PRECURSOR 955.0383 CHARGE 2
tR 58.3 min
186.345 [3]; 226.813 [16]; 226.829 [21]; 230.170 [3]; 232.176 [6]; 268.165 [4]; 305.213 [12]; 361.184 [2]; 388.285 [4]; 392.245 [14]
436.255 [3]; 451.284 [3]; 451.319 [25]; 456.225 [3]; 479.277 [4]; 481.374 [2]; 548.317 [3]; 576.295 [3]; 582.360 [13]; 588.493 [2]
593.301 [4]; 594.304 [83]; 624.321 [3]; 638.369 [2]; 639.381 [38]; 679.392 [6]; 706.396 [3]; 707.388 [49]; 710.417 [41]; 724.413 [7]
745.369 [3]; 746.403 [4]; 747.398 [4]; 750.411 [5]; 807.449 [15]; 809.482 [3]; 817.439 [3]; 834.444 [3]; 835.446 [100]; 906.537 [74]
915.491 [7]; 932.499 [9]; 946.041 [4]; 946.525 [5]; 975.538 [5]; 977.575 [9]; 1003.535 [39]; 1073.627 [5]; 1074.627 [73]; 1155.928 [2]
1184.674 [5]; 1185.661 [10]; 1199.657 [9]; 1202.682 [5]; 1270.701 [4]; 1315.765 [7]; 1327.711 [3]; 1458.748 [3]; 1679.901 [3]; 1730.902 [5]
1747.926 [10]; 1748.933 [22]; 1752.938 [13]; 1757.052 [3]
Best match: [TMTpro]-SSDIQPAPVAGMK[TMTpro] [99%]
Molecular formula: C71[13C]14H143N17[15N]4O25S | Calculated mass: 1908.0636 Da | Intensity explained: 79% | Bond coverage: 12 of 12 | Residues the ladder does not order: none
Peak annotations:
- int(APV), 268.165
- tag ion, 305.213
- b1, 392.245
- int(PAPVA), 436.255
- a2, 451.284
- y1, 451.319
- int(PVAGM), 456.225
- b2, 479.277
- b3-H2O, 576.295
- y2, 582.360
- b3, 594.304
- y3, 639.381
- a4, 679.392
- b4, 707.388
- y4, 710.417
- y12-H2O 2+, 750.411
- a5, 807.449
- y5, 809.482
- b5-H2O, 817.439
- b5, 835.446
- y6, 906.537
- b6, 932.499
- precursor-NH3 2+, 946.525
- a7, 975.538
- y7, 977.575
- b7, 1003.535
- y8, 1074.627
- y9-NH3, 1185.661
- b9, 1199.657
- y9, 1202.682
- b10, 1270.701
- y10, 1315.765
- b11, 1327.711
- b12, 1458.748

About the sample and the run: Proteolytic enzyme: trypsin. The measurements were made on Orbitrap Fusion Lumos.